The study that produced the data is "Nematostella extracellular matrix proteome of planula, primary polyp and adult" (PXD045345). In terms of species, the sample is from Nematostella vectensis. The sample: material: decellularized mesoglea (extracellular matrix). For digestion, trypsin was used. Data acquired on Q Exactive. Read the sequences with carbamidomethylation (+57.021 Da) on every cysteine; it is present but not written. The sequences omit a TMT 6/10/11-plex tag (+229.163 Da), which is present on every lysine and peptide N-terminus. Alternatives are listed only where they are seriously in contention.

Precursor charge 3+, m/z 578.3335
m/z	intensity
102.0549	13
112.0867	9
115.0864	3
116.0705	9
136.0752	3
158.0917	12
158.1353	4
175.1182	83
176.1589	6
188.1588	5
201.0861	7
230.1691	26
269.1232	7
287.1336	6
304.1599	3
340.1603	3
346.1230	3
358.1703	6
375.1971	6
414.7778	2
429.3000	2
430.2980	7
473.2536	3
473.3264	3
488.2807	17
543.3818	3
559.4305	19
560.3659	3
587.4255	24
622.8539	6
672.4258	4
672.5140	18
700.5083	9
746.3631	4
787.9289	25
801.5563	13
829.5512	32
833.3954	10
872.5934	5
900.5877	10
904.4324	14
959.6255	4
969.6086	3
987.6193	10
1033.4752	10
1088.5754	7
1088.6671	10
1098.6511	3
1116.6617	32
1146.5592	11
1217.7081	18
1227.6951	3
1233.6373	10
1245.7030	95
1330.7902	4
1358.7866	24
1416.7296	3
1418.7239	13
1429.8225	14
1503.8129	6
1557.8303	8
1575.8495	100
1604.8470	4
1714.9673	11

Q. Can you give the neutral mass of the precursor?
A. 1731.979 Da, which is the difference m/z − 1.00728 multiplied by 3.

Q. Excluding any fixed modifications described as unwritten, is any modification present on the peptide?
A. No, none.

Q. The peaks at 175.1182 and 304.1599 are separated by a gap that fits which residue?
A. The peaks are 129.0417 apart, matching glutamate (E) with residue mass 129.0426.

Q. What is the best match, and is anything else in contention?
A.
* KIEASEEIAER	very high, 99%

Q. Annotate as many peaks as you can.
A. 102.0549: imm E, 112.0867: imm R-NH3, 158.0917: y1-NH3, 175.1182: y1, 201.0861: internal EA, 230.1691: cleaved tag, 287.1336: y2-NH3, 304.1599: y2, 346.1230: internal SEE, 358.1703: y3-NH3, 375.1971: y3, 488.2807: y4, 559.4305: a1, 587.4255: b1, 672.5140: a2, 700.5083: b2, 746.3631: y6, 801.5563: a3, 829.5512: b3, 833.3954: y7, 872.5934: a4, 900.5877: b4, 904.4324: y8, 959.6255: a5, 969.6086: b5-H2O, 987.6193: b5, 1033.4752: y9, 1088.6671: a6, 1098.6511: b6-H2O, 1116.6617: b6, 1146.5592: y10, 1217.7081: a7, 1227.6951: b7-H2O, 1245.7030: b7, 1330.7902: a8, 1358.7866: b8, 1429.8225: b9

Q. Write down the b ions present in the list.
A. b1, b2, b3, b4, b5, b6, b7, b8 and b9.